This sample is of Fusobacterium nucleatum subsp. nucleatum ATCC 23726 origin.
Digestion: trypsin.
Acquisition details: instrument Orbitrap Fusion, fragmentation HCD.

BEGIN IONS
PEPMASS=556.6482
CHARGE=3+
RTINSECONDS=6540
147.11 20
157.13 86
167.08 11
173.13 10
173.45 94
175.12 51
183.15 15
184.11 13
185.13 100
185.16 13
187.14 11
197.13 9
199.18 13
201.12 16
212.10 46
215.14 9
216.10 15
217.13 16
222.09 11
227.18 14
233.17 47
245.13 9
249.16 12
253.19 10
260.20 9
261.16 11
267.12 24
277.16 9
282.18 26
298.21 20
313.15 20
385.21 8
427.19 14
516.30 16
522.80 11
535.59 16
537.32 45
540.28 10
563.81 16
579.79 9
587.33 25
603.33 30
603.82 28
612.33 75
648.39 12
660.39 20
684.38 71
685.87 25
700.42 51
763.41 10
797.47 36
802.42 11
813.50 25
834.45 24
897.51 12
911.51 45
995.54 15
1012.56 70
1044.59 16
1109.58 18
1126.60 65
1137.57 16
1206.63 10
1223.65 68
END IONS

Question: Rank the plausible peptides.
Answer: IAIFPNTNLFSFKR
Assignment confidence: 99%

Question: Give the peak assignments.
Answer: 175.12 = y1; 537.32 = y4; 684.38 = y5; 797.47 = y6; 911.51 = y7; 1012.56 = y8; 1126.60 = y9; 563.81 = y9 2+; 1223.65 = y10; 612.33 = y10 2+; 685.87 = y11 2+; 185.13 = b2; 298.21 = b3; 217.13 = y3-NH3 2+; 995.54 = y8-NH3; 1109.58 = y9-NH3; 1206.63 = y10-NH3; 603.33 = y10-H2O 2+; 603.82 = y10-NH3 2+; 157.13 = a2; 184.11 = internal PN-CO; 212.10 = internal PN; 216.10 = internal NT; 233.17 = internal IF-CO; 245.13 = internal FP; 261.16 = internal IF; 313.15 = internal PNT; 427.19 = internal PNTN; 540.28 = internal PNTNL

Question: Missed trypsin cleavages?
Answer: 1 missed: after K13.